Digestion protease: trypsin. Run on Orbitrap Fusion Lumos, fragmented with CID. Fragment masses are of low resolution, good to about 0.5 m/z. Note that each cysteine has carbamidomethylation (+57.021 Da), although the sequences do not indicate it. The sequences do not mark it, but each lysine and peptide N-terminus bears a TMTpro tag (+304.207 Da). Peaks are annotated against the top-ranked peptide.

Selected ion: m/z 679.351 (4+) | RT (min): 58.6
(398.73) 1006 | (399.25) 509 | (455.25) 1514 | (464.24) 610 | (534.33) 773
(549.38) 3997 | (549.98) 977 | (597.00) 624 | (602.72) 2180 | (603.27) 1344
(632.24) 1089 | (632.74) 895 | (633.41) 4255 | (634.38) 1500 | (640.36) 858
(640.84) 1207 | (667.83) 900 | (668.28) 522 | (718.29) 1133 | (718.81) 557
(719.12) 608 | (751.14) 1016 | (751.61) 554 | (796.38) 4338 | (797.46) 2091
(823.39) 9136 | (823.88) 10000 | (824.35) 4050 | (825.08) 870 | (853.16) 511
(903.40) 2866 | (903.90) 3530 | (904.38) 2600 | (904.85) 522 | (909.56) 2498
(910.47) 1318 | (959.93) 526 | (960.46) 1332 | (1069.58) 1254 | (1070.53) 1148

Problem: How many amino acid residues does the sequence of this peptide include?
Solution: Peptide length = 18 residues.

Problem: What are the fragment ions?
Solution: y3+ 464.24 | b3+ 534.33 | y11+++ 549.38 | y12+++ 602.72 | b4+ 633.41 | b4+ M+1 634.38 | b9++ or y13+++ 640.36 | y8++ 667.83 | y9++ 718.29 | y16+++ 751.61 | b5+ 796.38 | b5+ M+1 797.46 | y11++ 823.88 | y12++ 903.90 | b6+ 909.56 | b6+ M+1 910.47 | y13++ 960.46 | b7+ 1069.58

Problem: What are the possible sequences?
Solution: TGAVYLCPLTAHKDDCER
P(correct): 0.99

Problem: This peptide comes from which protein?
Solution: Integrin alpha-3 (ITGA3, P26006), residues 88 to 105.

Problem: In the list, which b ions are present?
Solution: b3, b4, b5, b6 and b7.

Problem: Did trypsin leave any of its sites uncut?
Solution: 1: after K13.